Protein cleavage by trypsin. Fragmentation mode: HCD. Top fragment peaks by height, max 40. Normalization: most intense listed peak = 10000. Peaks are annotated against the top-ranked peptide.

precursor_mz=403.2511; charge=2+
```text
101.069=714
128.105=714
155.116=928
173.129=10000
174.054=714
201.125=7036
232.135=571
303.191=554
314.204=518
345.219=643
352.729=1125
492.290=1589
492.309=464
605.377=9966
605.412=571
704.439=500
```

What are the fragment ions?
y2 = 232.135, y3 = 345.219, y4 = 492.290, y5 = 605.377, y5++ = 303.191, y6 = 704.439, y6++ = 352.729, b2 = 201.125, b3 = 314.204, a2 = 173.129

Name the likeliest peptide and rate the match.
TVLFLGR (confidence 0.95)